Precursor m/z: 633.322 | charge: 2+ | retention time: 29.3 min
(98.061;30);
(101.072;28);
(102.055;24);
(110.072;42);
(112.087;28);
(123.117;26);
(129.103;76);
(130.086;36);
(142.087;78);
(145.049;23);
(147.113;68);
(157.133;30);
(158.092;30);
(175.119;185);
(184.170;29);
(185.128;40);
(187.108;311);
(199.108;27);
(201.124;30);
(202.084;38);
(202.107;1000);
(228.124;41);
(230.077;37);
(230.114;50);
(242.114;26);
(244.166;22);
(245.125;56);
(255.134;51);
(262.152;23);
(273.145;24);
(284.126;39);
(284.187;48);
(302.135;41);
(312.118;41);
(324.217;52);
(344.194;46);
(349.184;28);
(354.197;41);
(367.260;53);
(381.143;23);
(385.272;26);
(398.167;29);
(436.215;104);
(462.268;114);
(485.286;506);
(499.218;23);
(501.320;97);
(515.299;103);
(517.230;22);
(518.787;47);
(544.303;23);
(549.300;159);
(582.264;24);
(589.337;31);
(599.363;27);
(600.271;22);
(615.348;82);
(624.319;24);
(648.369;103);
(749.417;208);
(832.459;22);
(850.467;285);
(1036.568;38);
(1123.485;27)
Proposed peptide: NDK[+58.0055]TTVLSSSR, probability 0.75
Neutral mass: 1264.629 Da
Labelled peaks:
850.467 → y8+
749.417 → y7+
175.119 → y1+
549.300 → y5+
436.215 → y4+
648.369 → y6+
245.125 → y2-NH3+
518.787 → y9++
1036.568 → y9+
202.084 → a2+
230.077 → b2+
158.092 → y1-NH3+
398.167 → b3-H2O+
112.087 → imm. R-NH3
349.184 → y3+
624.319 → p-H2O++
499.218 → b4-H2O+
262.152 → y2+
517.230 → b4+
832.459 → y8-H2O+

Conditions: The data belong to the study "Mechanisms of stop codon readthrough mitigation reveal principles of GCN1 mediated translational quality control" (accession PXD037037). Species listed for the study: Caenorhabditis elegans and Homo sapiens. Cleavage enzyme: trypsin. Mass spectrometer: Q Exactive HF. Fragmentation method: HCD.